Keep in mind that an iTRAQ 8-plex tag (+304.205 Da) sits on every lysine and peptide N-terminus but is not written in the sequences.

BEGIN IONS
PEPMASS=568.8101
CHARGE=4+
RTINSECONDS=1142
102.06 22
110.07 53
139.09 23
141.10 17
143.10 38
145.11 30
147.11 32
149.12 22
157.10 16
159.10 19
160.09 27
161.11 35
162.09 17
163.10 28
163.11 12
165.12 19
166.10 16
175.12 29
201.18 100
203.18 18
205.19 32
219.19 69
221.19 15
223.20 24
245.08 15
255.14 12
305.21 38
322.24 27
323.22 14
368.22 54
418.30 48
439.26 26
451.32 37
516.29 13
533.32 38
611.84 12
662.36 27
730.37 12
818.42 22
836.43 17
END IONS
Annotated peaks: y1 +K at 451.32 | y8²⁺ at 611.84 | b1 +I at 418.30 | b2 +D at 533.32 | b3 +E at 662.36 | b5 +SS at 836.43 | b5-H2O at 818.42 | E immonium at 102.06 | tag ion at 305.21
Best hit: IDESSLTGESDQVRK
Match probability: 90%
Runners-up: none close
Elemental formula: C81[13C]14H162N26[15N]2O35 | Calculated monoisotopic mass: 2271.2168 Da | Mass error: -2.4 ppm | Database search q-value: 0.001 | Observed mass: 2271.211 Da | Residues the ladder does not order: L6-T7, G8-R14

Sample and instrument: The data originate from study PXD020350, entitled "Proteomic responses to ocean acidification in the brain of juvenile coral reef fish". Sample organism: Acanthochromis polyacanthus. Experimental condition: material: whole brain; time: juvenile, 5 weeks old; extract: protein, tryptic peptides, SCX fractionated; mixed channels: control and elevated CO2 (short-term, long-term, inter-generational) for sensitive and tolerant parental phenotypes. The protein sample was treated with trypsin for digestion. The experiment used Q Exactive HF as its mass spectrometer.